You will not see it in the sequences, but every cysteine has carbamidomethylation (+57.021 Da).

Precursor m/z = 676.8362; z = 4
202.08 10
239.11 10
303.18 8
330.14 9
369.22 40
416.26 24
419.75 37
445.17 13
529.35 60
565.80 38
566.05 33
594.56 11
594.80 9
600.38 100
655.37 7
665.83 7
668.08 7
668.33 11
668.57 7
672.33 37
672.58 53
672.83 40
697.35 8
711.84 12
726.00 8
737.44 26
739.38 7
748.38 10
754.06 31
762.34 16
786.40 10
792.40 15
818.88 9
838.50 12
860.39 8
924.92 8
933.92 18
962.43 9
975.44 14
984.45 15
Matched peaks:
600.38  y5
529.35  y4
672.58  prec-NH3 4+
369.22  y6 2+
672.83  prec-NH3 4+ isotope
419.75  y7 2+
672.33  prec-H2O 4+
754.06  y21 3+
737.44  y6
416.26  y3
792.40  y22 3+
445.17  b4
594.56  y22 4+
239.11  int(TH)
202.08  b2
594.80  y22 4+ isotope
330.14  b3
303.18  y2
697.35  y19 3+
Interpretation: NSQDGISLIQTAEGALTETHAILQR + a calcium ion in place of two protons (+37.947 Da) (site open)
Est. probability: 0.40

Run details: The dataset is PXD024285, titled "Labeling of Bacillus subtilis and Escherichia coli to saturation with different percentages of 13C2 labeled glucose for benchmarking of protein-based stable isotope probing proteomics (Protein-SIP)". The study's record names Escherichia coli and Bacillus subtilis subsp. subtilis 6051-HGW. Conditions of this sample: strain: ATCC 6051; material: cells; medium: Bacillus minimal medium with glucose; treatment: glucose-2-13C labeling; dose: 0% 13C2 glucose (natural abundance). The proteins were cleaved with trypsin. Mass spectrometer Q Exactive Plus, fragmentation HCD.